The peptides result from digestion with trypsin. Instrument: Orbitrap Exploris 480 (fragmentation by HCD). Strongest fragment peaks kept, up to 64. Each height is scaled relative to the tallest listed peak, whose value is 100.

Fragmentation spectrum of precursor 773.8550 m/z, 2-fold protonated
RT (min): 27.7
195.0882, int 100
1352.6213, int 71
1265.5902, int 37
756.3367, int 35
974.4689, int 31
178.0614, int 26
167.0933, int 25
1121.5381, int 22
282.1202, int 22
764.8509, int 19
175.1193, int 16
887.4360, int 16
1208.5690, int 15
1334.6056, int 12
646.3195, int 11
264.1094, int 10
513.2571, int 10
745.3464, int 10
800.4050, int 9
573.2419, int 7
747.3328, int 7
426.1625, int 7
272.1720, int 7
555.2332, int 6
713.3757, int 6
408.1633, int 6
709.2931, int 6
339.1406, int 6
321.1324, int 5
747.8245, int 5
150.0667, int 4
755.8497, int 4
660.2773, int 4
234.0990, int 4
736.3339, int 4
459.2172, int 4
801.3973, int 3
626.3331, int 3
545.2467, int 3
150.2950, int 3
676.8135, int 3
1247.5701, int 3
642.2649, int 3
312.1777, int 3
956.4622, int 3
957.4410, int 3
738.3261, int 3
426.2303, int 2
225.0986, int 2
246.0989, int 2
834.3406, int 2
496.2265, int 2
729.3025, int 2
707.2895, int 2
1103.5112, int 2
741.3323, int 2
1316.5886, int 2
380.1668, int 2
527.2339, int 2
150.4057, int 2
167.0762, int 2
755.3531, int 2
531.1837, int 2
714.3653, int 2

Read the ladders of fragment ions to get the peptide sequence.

The uncharged mass of the precursor at m/z 773.8550 (2+) is 1545.695 Da.

Starting from water plus a proton (19.018), the y series reads from the C-terminus:
y1 175.1193: +156.1015 = R
y2 312.1777: +137.0584 = H
y? 513.2571: +201.0794 = perhaps N + S (order unknown)
y? 626.3331: +113.0760 = L/I
y? 713.3757: +87.0426 = S
y? 800.4050: +87.0293 = S
y? 887.4360: +87.0310 = S
y? 974.4689: +87.0329 = S
y? 1121.5381: +147.0692 = F
y? 1208.5690: +87.0309 = S
y? 1265.5902: +57.0212 = G
y? 1352.6213: +87.0311 = S
Subtract the last y ion from the whole peptide (MH+): 194.08 = perhaps G + H (order unknown)

b ladder from the N-terminus, baseline proton = 1.007:
b2 195.0882: +194.0809 = perhaps G + H (order unknown)
b3 282.1202: +87.0320 = S
b4 339.1406: +57.0204 = G
b6 573.2419: +234.1013 = perhaps A + Y, or F + S, or H + P (order unknown)
b7 660.2773: +87.0354 = S
b9 834.3406: +174.0633 = perhaps S + S

From these steps alone: [gap 194.0809]SGSFSSSSL[gap 201.0794]HR. Read L as L or I.

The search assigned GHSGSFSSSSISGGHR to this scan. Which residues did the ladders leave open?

Gap 194.0809 -> GH (194.080)
Gap 201.0794 -> SGG (201.075)
Peptide mass: 1545.692 Da (calculated).

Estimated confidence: very high
Ions assigned: 167.0933 [a2] | 175.1193 [y1] | 195.0882 [b2] | 225.0986 [int(HS)] | 264.1094 [b3-H2O] | 282.1202 [b3] | 312.1777 [y2] | 321.1324 [b4-H2O] | 339.1406 [b4] | 408.1633 [b5-H2O] | 496.2265 [y5-NH3] | 513.2571 [y5] | 545.2467 [a6] | 555.2332 [b6-H2O] | 573.2419 [b6] | 626.3331 [y6] | 642.2649 [b7-H2O] | 660.2773 [b7] | 676.8135 [y14^2] | 713.3757 [y7] | 729.3025 [b8-H2O] | 736.3339 [y15-H2O^2] | 745.3464 [y15^2] | 764.8509 [p-H2O^2] | 800.4050 [y8] | 834.3406 [b9] | 887.4360 [y9] | 956.4622 [y10-H2O] | 957.4410 [y10-NH3] | 974.4689 [y10] | 1121.5381 [y11] | 1208.5690 [y12] | 1247.5701 [y13-H2O] | 1265.5902 [y13] | 1334.6056 [y14-H2O] | 1352.6213 [y14]